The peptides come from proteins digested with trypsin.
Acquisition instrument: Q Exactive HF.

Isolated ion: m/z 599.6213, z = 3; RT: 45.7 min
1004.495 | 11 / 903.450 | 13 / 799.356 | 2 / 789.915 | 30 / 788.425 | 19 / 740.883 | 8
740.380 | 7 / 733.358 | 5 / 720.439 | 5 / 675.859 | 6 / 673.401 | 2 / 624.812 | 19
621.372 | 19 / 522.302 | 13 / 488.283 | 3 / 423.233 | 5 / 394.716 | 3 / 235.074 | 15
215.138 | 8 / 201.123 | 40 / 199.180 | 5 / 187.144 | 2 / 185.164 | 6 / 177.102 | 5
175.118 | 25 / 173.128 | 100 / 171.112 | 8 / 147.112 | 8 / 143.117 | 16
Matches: {"SISM[+15.9949]NPFTDDGKEALR": 0.99}
Mass error: +0.6 ppm | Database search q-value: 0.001 | Order not shown by the fragments: S1-I2, S3-N5, P6-F7, G11-K12, E13-L15
Assignments:
y1	175.12
y4	488.28
y6	673.40
y7	788.43
y7^2	394.72
y8	903.45
y9	1004.50
y11^2	624.81
b2	201.12
a2	173.13
internal SM[+15.9949]	235.07